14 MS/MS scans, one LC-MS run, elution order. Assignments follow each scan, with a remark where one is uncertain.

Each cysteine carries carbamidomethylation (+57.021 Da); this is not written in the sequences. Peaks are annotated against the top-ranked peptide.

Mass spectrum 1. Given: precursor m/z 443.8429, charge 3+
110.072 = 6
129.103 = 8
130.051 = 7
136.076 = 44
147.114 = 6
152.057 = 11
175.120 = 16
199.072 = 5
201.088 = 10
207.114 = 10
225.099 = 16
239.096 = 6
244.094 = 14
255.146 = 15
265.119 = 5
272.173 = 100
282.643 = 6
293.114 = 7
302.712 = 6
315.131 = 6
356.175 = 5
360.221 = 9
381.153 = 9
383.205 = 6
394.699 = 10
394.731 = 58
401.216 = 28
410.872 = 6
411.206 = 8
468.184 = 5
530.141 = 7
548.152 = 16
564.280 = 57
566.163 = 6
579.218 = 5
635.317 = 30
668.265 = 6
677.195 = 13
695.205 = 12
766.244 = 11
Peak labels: y1 (175.120) | y2 (272.173) | y3 (401.216) | y4 (564.280) | y4(2+) (282.643) | y5 (635.317) | b2 (225.099) | b5 (566.163) | b6 (695.205) | b7 (766.244) | y2-NH3 (255.146) | y3-H2O (383.205) | b4-H3PO4 (381.153) | b5-H3PO4 (468.184) | b5-H2O (548.152) | b6-H2O (677.195) | b7-H3PO4 (668.265) | int. EA (201.088) | int. YE-CO (265.119) | int. YE (293.114) | imm. H (110.072) | imm. Y (136.076)
Plausible peptides:
- SHS[Phospho]SSEAYEPR - 0.75
- SHSS[Phospho]SEAYEPR - 0.20
Same sequence; the site is what is uncertain.
Precursor neutral mass: 1328.507 Da

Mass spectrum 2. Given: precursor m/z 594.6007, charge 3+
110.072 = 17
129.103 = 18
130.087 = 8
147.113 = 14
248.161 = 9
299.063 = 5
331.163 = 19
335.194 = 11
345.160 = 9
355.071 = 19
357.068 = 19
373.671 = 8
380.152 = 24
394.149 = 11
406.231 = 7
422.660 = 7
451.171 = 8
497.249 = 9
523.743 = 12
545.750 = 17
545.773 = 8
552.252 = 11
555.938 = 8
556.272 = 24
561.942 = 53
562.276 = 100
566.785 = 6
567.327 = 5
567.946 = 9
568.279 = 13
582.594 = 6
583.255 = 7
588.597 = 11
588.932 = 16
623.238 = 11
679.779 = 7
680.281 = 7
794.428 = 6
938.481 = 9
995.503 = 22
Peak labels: y1 (147.113) | y2 (248.161) | y3 (335.194) | y4 (406.231) | y8 (794.428) | y10 (938.481) | y11 (995.503) | y12(2+) (566.785) | b6(2+) (394.149) | b7(2+) (422.660) | b8(2+) (451.171) | y1-H2O (129.103) | y1-NH3 (130.087) | b5-H3PO4 (552.252) | b6-H3PO4(2+) (345.160) | b7-H3PO4(2+) (373.671) | b12-H3PO4(2+) (583.255) | b12-H2O(2+) (623.238) | b13-H2O(2+) (679.779) | precursor-H3PO4(3+) (561.942) | precursor-H2O(3+) (588.597) | imm. H (110.072) | precursor-H3PO4(3+) M+1 (562.276) | precursor-H2O(3+) M+1 (588.932) | b13-H2O(2+) M+1 (680.281)
Plausible peptides:
- [Gln->pyro-Glu]-QRSS[Phospho]QHGGSSTSLASTK - 0.50
- [Gln->pyro-Glu]-QRS[Phospho]SQHGGSSTSLASTK - 0.50
Same sequence; the site is what is uncertain.
Precursor neutral mass: 1780.780 Da

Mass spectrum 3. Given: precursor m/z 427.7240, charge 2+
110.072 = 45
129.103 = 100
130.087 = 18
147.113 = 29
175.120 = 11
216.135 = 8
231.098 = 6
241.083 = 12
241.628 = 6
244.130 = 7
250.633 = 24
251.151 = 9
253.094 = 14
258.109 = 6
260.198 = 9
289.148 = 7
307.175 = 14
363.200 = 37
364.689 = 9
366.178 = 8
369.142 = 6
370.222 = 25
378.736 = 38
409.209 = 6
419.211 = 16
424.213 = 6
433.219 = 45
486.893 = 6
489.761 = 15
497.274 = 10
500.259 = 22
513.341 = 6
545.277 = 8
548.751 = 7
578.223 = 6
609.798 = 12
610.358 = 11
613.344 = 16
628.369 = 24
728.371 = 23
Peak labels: y1 (147.113) | y2 (260.198) | b2 (244.130) | y1-H2O (129.103) | y1-NH3 (130.087) | y5-H3PO4 (513.341) | y6-H3PO4 (628.369) | b5-H3PO4 (497.274) | b5-NH3 (578.223) | b6-H3PO4 (610.358) | a2 (216.135) | precursor-H3PO4(2+) (378.736) | precursor-NH3(2+) (419.211)
Plausible peptides:
- KDS[Phospho]LAIK - 0.95
Precursor neutral mass: 853.433 Da

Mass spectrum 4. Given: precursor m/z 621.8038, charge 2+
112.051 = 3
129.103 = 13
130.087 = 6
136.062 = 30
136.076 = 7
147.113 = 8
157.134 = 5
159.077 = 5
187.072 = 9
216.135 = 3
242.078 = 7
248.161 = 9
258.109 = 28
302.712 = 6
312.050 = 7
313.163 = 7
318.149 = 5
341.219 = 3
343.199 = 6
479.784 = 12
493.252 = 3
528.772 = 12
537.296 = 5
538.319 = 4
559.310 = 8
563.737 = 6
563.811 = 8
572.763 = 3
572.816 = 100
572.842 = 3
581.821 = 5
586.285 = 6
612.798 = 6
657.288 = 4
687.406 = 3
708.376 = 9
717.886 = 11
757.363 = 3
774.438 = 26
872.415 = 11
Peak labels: y1 (147.113) | y2 (248.161) | y5 (657.288) | y7 (872.415) | y8(2+) (493.252) | y9(2+) (528.772) | y10(2+) (586.285) | b2 (187.072) | b3 (258.109) | y1-H2O (129.103) | y1-NH3 (130.087) | y5-H3PO4 (559.310) | y6-H3PO4 (687.406) | y7-H3PO4 (774.438) | y9-H3PO4(2+) (479.784) | y10-H3PO4(2+) (537.296) | a2 (159.077) | precursor-H3PO4(2+) (572.816) | precursor-H2O(2+) (612.798) | int. SK (216.135)
Plausible peptides:
- ADAISKS[Phospho]ELTK - 0.98
Precursor neutral mass: 1241.593 Da

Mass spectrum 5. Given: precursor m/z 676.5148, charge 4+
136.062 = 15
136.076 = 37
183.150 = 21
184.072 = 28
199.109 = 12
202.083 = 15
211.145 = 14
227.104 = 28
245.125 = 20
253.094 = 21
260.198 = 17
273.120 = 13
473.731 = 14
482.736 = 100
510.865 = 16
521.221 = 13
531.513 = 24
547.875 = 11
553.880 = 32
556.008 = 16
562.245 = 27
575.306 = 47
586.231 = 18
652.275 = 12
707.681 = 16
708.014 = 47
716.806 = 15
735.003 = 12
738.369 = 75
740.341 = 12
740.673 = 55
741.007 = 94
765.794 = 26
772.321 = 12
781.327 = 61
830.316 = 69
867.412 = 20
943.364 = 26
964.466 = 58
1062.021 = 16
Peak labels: y2 (260.198) | y5 (575.306) | y6 (738.369) | y7 (867.412) | y8 (964.466) | y8(2+) (482.736) | b2 (253.094) | y8-H2O(2+) (473.731) | imm. Y (136.076)
Plausible peptides:
- DHHS[Phospho]THYRAS[Phospho]EEEPEYGEEIK - 0.35
- DHHS[Phospho]T[Phospho]HYRASEEEPEYGEEIK - 0.20
- DHHST[Phospho]HYRAS[Phospho]EEEPEYGEEIK - 0.15
- DHHS[Phospho]THY[Phospho]RASEEEPEYGEEIK - 0.10
Same sequence; the site is what is uncertain.
Precursor neutral mass: 2702.030 Da

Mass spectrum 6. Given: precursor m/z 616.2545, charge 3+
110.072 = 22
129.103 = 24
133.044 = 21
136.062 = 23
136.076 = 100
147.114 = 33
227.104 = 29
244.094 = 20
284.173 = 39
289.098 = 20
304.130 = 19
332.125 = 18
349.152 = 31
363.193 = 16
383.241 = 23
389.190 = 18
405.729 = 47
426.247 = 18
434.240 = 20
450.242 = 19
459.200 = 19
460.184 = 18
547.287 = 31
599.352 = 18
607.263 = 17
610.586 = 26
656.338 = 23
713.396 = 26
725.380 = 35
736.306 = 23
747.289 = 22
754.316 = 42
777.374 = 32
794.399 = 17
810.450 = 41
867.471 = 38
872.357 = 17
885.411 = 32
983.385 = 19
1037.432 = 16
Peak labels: y1 (147.114) | y2 (284.173) | y3 (383.241) | y7 (983.385) | b3 (349.152) | y1-H2O (129.103) | y6-H3PO4 (725.380) | y6-H3PO4(2+) (363.193) | y7-H3PO4 (885.411) | b3-NH3 (332.125) | b4-H2O (459.200) | b4-NH3 (460.184) | b6-H2O (747.289) | int. QC (289.098) | imm. H (110.072) | imm. C(cam) (133.044) | imm. Y (136.076)
Plausible peptides:
- QGYQCQVCT[Phospho]CVVHK - 0.90
Precursor neutral mass: 1845.742 Da

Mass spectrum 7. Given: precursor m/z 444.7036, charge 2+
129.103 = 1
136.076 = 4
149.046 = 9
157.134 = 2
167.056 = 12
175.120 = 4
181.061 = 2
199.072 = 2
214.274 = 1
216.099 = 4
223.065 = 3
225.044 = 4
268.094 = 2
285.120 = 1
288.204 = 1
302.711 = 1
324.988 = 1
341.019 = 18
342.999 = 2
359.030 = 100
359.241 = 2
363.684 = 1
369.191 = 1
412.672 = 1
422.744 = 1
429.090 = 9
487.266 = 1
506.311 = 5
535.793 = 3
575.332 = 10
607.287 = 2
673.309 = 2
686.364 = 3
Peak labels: y1 (175.120) | y2 (288.204) | y3 (359.241) | y4 (506.311) | y5 (673.309) | b2 (216.099) | y5-H3PO4 (575.332) | b2-NH3 (199.072) | b3-H3PO4 (285.120)
Plausible peptides:
- SQS[Phospho]FALR - 0.90
Precursor neutral mass: 887.393 Da

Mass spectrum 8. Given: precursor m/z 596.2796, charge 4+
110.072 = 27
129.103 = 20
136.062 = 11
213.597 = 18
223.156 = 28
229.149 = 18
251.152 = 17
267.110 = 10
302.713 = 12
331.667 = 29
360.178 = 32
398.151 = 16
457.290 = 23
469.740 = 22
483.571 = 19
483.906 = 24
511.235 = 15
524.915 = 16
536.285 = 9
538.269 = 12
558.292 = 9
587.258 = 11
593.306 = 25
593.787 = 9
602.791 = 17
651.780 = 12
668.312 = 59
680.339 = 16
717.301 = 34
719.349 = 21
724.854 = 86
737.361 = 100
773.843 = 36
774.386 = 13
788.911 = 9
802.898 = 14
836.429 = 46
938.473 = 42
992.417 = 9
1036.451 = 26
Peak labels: y4 (457.290) | y4(2+) (229.149) | y9 (1036.451) | y10(2+) (587.258) | y11(2+) (651.780) | y12(2+) (717.301) | y13(2+) (773.843) | b2 (251.152) | b5 (536.285) | b6 (593.306) | b7 (680.339) | b8 (737.361) | b9 (836.429) | y1-H2O (129.103) | y9-H3PO4 (938.473) | y9-H3PO4(2+) (469.740) | y10-H3PO4(2+) (538.269) | y11-H3PO4(2+) (602.791) | y12-H3PO4(2+) (668.312) | y13-H3PO4(2+) (724.854) | y14-H3PO4(2+) (774.386) | y15-H3PO4(2+) (802.898) | b7-H2O(2+) (331.667) | b8-H2O (719.349) | b8-H2O(2+) (360.178) | a2 (223.156) | int. EH (267.110) | int. MEH (398.151) | int. IMEH (511.235) | imm. H (110.072)
Plausible peptides:
- HILDGGSGVIMEHPGEES[Phospho]PGRK - 0.99
Precursor neutral mass: 2381.089 Da

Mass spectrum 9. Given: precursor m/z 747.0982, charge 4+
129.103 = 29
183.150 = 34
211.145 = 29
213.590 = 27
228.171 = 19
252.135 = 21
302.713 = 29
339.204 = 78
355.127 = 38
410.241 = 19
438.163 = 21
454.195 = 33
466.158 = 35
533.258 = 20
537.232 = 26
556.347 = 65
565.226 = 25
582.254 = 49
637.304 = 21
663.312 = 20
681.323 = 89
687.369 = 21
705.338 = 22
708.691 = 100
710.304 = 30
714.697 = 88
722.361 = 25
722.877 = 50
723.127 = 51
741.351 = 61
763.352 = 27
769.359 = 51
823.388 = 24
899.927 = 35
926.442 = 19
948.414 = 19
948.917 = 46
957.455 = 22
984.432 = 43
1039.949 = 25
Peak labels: y5 (556.347) | y8 (957.455) | y14(2+) (769.359) | y18(2+) (948.414) | b3 (355.127) | b6 (582.254) | b7 (681.323) | y1-H2O (129.103) | y6-H2O (705.338) | b5-NH3 (466.158) | b6-NH3 (565.226) | b7-H2O (663.312) | int. PLQ (339.204) | int. PLQA (410.241)
Plausible peptides:
- [Gln->pyro-Glu]-QENGAVVPLQAGDGEEGPAPEPHS[Phospho]PPSKK - 0.90
Precursor neutral mass: 2984.364 Da

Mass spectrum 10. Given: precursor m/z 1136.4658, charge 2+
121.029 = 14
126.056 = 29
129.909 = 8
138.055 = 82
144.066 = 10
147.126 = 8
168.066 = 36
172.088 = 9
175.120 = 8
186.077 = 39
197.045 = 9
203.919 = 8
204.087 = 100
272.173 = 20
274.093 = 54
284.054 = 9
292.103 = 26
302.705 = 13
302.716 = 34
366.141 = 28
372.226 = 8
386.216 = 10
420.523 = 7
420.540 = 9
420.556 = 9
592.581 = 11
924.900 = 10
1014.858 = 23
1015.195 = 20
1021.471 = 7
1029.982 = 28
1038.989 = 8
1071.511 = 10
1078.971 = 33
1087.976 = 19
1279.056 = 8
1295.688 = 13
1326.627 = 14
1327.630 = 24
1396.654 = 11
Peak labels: y1 (175.120) | y2 (272.173) | y3 (386.216) | y9 (1071.511) | y12 (1326.627)
Plausible peptides:
- GLSS[Phospho]PEQS[Phospho]PGTVEENVDNPR - 0.70
- GLS[Phospho]SPEQS[Phospho]PGTVEENVDNPR - 0.15
Same sequence; the site is what is uncertain.
Precursor neutral mass: 2270.917 Da

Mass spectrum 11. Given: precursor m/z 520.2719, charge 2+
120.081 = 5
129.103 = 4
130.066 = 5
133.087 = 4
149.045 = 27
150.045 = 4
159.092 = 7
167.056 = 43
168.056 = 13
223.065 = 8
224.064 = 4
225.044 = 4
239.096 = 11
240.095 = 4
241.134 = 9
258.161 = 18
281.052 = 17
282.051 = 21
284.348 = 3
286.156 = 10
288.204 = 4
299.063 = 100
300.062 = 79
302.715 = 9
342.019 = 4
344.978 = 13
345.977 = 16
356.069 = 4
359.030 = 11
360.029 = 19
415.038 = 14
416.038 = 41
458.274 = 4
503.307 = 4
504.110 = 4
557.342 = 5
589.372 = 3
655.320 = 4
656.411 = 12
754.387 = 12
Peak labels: y2 (288.204) | y5 (655.320) | y6 (754.387) | b2 (286.156) | y4-H3PO4 (458.274) | y5-H3PO4 (557.342) | y6-H3PO4 (656.411) | a2 (258.161) | imm. W (159.092)
Plausible peptides:
- WVVVS[Phospho]TLR - 0.80
- WVVVST[Phospho]LR - 0.10
Same sequence; the site is what is uncertain.
Precursor neutral mass: 1038.529 Da

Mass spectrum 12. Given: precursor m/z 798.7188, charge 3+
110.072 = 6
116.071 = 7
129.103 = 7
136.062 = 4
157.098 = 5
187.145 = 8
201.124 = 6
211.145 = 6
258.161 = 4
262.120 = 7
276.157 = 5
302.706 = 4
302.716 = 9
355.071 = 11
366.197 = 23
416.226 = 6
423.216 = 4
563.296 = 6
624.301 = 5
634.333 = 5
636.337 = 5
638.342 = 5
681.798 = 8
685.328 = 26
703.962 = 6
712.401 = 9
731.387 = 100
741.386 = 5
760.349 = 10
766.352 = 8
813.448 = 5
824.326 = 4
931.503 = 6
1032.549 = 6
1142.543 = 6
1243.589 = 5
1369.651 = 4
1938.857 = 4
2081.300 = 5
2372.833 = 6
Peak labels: y4 (416.226) | y5 (563.296) | y6 (634.333) | y7 (731.387) | y7(2+) (366.197) | y9 (931.503) | y10 (1032.549) | b13(2+) (681.798) | int. SL (201.124) | int. PI (211.145) | imm. H (110.072)
Plausible peptides:
- TANSS[Phospho]PIHFAGAQTSLPAFSPGR - 0.60
- TANS[Phospho]SPIHFAGAQTSLPAFSPGR - 0.15
- T[Phospho]ANSSPIHFAGAQTSLPAFSPGR - 0.10
Same sequence; the site is what is uncertain.
Precursor neutral mass: 2393.135 Da

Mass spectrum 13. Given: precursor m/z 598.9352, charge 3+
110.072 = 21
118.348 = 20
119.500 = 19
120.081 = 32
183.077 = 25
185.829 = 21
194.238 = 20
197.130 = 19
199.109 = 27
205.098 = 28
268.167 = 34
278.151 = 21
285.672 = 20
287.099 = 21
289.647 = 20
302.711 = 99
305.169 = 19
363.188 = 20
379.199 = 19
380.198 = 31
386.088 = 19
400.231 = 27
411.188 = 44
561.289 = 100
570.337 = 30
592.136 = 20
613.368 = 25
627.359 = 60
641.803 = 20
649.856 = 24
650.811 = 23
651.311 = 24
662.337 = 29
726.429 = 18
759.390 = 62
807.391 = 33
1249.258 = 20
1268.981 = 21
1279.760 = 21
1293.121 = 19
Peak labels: y3 (363.188) | y5 (561.289) | y6 (662.337) | y7 (759.390) | y7(2+) (380.198) | y12(2+) (650.811) | y12-H2O(2+) (641.803) | b2-H2O (183.077) | b8-H3PO4 (807.391) | int. PPTD (411.188) | y12(2+) M+1 (651.311)
Plausible peptides:
- [Acetyl]-SALT[Phospho]PPTDMPTPTTDK - 0.50
- [Acetyl]-S[Phospho]ALTPPTDMPTPTTDK - 0.30
- [Acetyl]-SALTPPT[Phospho]DMPTPTTDK - 0.10
Same sequence; the site is what is uncertain.
Precursor neutral mass: 1793.784 Da

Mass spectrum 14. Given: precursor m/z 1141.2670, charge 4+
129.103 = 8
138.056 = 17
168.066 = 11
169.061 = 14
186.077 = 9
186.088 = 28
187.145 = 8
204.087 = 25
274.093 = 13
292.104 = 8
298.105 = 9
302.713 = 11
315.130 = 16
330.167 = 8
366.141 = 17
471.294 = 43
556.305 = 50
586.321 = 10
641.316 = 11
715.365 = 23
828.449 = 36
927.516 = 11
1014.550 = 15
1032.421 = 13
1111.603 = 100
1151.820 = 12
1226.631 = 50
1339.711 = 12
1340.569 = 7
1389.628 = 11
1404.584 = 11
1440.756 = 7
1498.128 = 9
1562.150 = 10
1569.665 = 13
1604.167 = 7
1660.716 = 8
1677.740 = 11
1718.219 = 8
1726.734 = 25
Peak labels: y4 (471.294) | y5 (586.321) | y6 (715.365) | y7 (828.449) | y8 (927.516) | y9 (1014.550) | y10 (1111.603) | y10(2+) (556.305) | y11 (1226.631) | y12 (1339.711) | y13 (1440.756) | b2 (186.088) | b3 (315.130) | y1-H2O (129.103) | b2-NH3 (169.061) | b3-NH3 (298.105) | int. TLD (330.167) | int. PSVLED (641.316)
Plausible peptides:
- GQEPNDTNQYLKPPSRPS[Phospho]PDSSESDWETLDPSVLEDPNLK - 0.45
- GQEPNDTNQYLKPPS[Phospho]RPSPDSSESDWETLDPSVLEDPNLK - 0.10
- GQEPNDTNQYLKPPSRPSPDSSES[Phospho]DWETLDPSVLEDPNLK - 0.10
- GQEPNDTNQYLKPPSRPSPDSS[Phospho]ESDWETLDPSVLEDPNLK - 0.10
Same sequence; the site is what is uncertain.
Precursor neutral mass: 4561.039 Da

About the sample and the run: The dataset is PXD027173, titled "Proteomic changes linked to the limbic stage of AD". Sampled organism(s): Homo sapiens. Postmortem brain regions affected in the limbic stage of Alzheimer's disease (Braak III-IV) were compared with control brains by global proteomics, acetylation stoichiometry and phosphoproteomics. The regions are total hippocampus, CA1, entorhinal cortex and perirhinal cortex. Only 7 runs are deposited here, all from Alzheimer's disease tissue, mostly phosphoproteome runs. The sample: material: brain tissue, perirhinal cortex; clinical group: Alzheimer's disease (Braak stage III-IV); extract: Fe(III)-IMAC phosphopeptide enrichment. Digestion enzyme: trypsin. Instrument = Q Exactive HF; fragmentation = HCD.